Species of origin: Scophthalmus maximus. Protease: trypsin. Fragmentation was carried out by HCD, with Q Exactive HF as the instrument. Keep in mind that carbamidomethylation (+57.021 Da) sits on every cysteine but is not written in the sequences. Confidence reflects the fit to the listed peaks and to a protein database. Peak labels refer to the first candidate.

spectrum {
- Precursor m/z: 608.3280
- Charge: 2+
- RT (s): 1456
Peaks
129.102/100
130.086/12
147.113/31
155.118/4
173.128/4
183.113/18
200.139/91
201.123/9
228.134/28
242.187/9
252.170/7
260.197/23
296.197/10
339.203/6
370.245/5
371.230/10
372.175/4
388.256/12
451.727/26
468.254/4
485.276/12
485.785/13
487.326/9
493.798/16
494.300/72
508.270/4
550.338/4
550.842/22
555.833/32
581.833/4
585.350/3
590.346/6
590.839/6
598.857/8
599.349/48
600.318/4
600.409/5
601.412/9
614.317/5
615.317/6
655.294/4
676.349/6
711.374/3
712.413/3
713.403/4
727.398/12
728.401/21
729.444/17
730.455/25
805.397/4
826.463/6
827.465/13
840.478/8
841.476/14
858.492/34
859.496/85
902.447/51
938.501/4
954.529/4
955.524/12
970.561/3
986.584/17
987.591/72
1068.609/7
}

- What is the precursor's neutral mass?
  Multiplying (m/z − 1.00728) by 2 gives a neutral mass of 1214.641 Da.

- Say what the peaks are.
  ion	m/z
y1 +K	147.113
y6	676.349
y7 +E	805.397
y8 +P	902.447
y8++	451.727
y9++ +I	508.270
b2 +VT	201.123
y1-H2O	129.102
y1-NH3	130.086
b2-H2O	183.113
b3-H2O	296.197
a2	173.128

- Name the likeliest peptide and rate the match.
  VTIPEAEVETK (0.99)
Likely also present: NLKEEIVQLK (2+), giving b2 228.134, y2 260.197, y3 388.256, y4 487.326, y5 600.409, b5 614.317, b6 727.398, b7 826.463, y7 858.492, b8 954.529, y8 986.584